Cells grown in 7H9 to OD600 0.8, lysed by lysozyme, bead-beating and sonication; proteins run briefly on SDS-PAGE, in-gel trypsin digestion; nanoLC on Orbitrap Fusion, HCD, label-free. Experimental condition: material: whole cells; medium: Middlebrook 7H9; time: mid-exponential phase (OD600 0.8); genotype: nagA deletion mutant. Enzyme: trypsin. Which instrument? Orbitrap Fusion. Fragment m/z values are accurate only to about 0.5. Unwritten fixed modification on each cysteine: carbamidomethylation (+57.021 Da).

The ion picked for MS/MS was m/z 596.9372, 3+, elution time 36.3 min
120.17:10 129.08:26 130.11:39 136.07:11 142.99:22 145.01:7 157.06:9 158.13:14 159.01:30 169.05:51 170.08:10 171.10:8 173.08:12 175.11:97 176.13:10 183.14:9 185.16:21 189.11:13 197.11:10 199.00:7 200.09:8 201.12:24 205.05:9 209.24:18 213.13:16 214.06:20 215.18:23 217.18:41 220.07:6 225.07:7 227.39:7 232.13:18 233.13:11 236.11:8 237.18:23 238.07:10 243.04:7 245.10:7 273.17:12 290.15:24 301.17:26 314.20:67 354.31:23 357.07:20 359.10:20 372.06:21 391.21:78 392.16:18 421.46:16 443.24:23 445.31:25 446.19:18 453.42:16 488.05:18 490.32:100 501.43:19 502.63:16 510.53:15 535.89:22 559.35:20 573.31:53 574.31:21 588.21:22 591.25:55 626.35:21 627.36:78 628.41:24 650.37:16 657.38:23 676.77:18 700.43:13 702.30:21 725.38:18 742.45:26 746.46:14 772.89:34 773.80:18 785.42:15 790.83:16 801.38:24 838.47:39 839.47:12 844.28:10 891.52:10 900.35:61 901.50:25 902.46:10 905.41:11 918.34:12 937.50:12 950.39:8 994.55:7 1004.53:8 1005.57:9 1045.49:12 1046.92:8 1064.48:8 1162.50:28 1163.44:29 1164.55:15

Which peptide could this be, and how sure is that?
LMGRDPDDFDHVTDR (confidence 99%)

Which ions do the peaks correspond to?
120.17 F immonium; 158.13 y1-NH3; 175.11 y1; 217.18 a2; 245.10 b2; 273.17 y2-NH3; 290.15 y2; 314.20 y5^2; 391.21 y3; 392.16 y3 13C; 445.31 y7^2; 490.32 y4; 573.31 b5; 574.31 b5 13C; 591.25 precursor-H2O^3; 627.36 y5; 628.41 y5 13C; 650.37 b11^2; 725.38 y6-NH3; 742.45 y6; 772.89 y13^2; 785.42 b7; 838.47 y14^2; 900.35 b8; 901.50 b8 13C; 1004.53 y8; 1162.50 b10

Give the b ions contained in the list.
b2, b5, b7, b8, b10 and b11.

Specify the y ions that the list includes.
y1, y2, y3, y4, y5, y6, y7, y8, y13 and y14.

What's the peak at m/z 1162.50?
The signal at m/z 1162.50 corresponds to b10, namely the first 10 residues (LMGRDPDDFD), charge 1+.

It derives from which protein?
dTDP-glucose 4,6-dehydratase (rmlB, A0QSK6), residues 256 to 270.